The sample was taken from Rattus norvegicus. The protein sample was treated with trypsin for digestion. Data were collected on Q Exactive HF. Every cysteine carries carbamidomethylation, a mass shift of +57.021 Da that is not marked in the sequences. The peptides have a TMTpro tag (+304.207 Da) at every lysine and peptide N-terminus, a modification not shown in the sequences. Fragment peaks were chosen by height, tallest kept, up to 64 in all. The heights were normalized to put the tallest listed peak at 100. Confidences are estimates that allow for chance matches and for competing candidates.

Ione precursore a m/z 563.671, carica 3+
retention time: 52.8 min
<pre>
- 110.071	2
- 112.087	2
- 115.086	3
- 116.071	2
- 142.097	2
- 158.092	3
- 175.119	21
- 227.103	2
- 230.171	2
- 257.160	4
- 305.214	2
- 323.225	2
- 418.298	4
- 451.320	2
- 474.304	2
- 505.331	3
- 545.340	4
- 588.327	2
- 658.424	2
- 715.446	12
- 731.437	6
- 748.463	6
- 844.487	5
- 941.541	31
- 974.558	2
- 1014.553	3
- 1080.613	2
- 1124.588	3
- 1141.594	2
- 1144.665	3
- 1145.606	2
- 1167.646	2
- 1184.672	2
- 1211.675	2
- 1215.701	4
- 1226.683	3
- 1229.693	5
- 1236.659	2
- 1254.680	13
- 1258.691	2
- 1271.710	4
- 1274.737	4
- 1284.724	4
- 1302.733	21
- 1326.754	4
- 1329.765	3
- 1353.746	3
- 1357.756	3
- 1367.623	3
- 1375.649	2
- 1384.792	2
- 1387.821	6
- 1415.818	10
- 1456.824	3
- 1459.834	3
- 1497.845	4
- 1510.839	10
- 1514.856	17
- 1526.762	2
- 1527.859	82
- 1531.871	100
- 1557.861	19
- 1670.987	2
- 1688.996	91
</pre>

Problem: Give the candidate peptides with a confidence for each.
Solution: ISSRPEGLASIVR (very strong, 99%)

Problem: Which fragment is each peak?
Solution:
y1 +R: 175.119
y4 +SIV: 474.304
y5 +A: 545.340
y6 +L: 658.424
y7 +G: 715.446
y8 +E: 844.487
y9 +P: 941.541
y11 +SR: 1184.672
y12 +S: 1271.710
b1 +I: 418.298
b2 +S: 505.331
b4 +SR: 748.463
b6 +PE: 974.558
b8 +GL: 1144.665
b9 +A: 1215.701
b10 +S: 1302.733
b11 +I: 1415.818
y1-NH3: 158.092
y2-NH3: 257.160
y10-NH3: 1080.613
y11-NH3: 1167.646
y12-NH3: 1254.680
b4-NH3: 731.437
b7-NH3: 1014.553
b10-H2O: 1284.724
a10: 1274.737
a11: 1387.821
parent: 1688.996
immonium R-NH3: 112.087
whole tag: 305.214